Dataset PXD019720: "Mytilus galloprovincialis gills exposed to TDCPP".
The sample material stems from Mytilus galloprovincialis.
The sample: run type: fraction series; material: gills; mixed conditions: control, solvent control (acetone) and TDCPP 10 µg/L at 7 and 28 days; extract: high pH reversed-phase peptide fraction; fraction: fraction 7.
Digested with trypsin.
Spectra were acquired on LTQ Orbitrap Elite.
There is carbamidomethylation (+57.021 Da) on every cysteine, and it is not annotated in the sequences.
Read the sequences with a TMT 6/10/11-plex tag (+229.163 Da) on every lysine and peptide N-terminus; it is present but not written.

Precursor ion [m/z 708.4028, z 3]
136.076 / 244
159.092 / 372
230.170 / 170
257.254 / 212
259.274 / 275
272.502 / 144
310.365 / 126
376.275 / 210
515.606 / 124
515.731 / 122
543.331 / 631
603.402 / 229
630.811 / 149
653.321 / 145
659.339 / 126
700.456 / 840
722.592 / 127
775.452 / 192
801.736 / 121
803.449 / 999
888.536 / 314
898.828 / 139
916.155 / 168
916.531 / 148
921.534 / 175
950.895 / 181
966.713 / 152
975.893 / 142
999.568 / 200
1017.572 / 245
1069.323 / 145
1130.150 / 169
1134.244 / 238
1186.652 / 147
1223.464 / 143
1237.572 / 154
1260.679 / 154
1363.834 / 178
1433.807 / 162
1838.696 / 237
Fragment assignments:
136.076 → immonium Y
159.092 → immonium W
230.170 → cleaved tag
376.275 → y1
543.331 → b3
603.402 → y3
700.456 → y4
775.452 → a5
803.449 → b5
888.536 → a6
916.531 → b6
999.568 → b7-H2O
1017.572 → b7
1260.679 → b9
Candidate sequences:
1. IAEPYITWGYPNLK [firm, 99%]
Formula: C97[13C]8H157N19[15N]2O25
Monoisotopic mass: 2122.1869 Da
Mass error: -0.1 ppm
Cleavages seen: 8 of 13
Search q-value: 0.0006
Protein's organism: Mytilus galloprovincialis
Stretches of unproven order: I1-E3, P4-Y5, W8-G9, N12-L13